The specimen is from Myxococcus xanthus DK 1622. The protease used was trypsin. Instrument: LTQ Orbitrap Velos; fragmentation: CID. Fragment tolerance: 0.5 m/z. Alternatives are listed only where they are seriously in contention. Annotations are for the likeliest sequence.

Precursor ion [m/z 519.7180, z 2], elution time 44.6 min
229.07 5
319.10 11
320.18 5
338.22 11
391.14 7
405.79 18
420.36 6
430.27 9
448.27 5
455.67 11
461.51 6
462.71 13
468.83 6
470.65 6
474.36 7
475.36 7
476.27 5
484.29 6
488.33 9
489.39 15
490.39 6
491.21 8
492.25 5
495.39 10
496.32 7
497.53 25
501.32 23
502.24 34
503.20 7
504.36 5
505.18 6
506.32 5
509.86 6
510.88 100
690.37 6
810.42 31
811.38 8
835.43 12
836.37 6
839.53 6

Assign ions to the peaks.
338.22 [y2] | 810.42 [y6] | 405.79 [y6(2+)] | 462.71 [y7(2+)] | 229.07 [b3] | 510.88 [precursor-H2O(2+)] | 811.38 [y6 isotope]

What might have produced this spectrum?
{"GGNPEDMYR": 0.99}